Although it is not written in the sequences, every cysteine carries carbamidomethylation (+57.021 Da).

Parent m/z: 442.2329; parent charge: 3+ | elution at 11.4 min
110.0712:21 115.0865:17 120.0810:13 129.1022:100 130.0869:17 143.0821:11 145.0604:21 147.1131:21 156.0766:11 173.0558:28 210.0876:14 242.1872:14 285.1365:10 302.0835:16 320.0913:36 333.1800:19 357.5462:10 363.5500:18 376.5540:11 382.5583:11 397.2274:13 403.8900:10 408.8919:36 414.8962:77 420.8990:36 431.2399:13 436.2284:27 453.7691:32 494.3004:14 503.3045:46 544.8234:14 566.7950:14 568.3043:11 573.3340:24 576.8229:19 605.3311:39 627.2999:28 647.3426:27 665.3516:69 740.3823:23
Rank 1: N[+0.9840]GM[+15.9949]VLKPHFHK
Probability: 0.99
Other possibilities: none found
Modifications: deamidation on N1 and oxidation on M3; Precursor error: +0.8 ppm; Intensity explained: 67%; Cleavages seen: 9 of 10; From protein: Large ribosomal subunit protein eL13 (RPL13, P26373); Protein positions: 6-16; Species: Homo sapiens; Neutral mass: 1323.677 Da; Order not shown by the fragments: F9-H10
Fragment matches: 147.1131 = y1 | 431.2399 = y3 | 568.3043 = y4 | 665.3516 = y5 | 333.1800 = y5(2+) | 397.2274 = y6(2+) | 453.7691 = y7(2+) | 503.3045 = y8(2+) | 576.8229 = y9(2+) | 605.3311 = y10(2+) | 403.8900 = y10(3+) | 173.0558 = b2 | 320.0913 = b3 | 129.1022 = y1-18 | 130.0869 = y1-17 | 544.8234 = y9-64(2+) | 573.3340 = y10-64(2+) | 302.0835 = b3-18 | 145.0604 = a2 | 420.8990 = precursor-64(3+) | 436.2284 = precursor-18(3+) | 242.1872 = int LK | 285.1365 = int HF | 110.0712 = imm. H | 120.0810 = imm. F

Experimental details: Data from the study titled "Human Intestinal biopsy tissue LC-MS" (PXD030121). The analysed material came from Homo sapiens. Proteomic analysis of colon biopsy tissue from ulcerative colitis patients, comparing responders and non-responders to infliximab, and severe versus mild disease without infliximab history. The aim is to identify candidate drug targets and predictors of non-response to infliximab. Sample conditions: material: colon biopsy tissue; clinical group: severe ulcerative colitis; treatment: none (no infliximab history). Protein cleavage by trypsin. Acquisition details: instrument Orbitrap Exploris 480, fragmentation HCD.